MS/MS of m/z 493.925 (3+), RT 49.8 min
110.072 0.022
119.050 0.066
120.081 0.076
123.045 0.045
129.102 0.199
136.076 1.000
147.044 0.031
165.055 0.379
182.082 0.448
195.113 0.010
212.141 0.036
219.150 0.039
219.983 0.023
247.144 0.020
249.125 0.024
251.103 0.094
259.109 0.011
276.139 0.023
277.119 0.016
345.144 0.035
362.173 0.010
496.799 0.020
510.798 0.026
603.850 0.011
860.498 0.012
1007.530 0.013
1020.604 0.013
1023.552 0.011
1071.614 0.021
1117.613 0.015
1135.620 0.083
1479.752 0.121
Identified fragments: Imm-F 120.081, Imm-Y 136.076, y1 182.082, b2-CH4SO 212.141, internal-FV-CO 219.150, internal-FV 247.144, internal-EF-CO 249.125, b2-NH3 259.109, b2 276.139, internal-EF 277.119, y2 345.144, internal-FVD 362.173, b8++ 510.798, b8 1020.604, b9-H2O 1117.613, b9 1135.620, precursor 1479.752
Likeliest peptide: KM(+15.99)KLKEFVDYY
Posterior probability: 90%
Modified residues: oxidation on M2 | Chemical formula: C70H106N14O19S | Monoisotopic mass: 1478.7479 Da | Explained intensity: 68% | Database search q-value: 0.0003 | Source protein: Lysine-specific demethylase PHF2 (PHF2, O75151) | Location: 171-181

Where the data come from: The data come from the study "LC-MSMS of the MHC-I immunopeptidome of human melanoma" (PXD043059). Source organism: Homo sapiens. No protease was used to prepare these peptides. The mass spectrometer was orbitrap.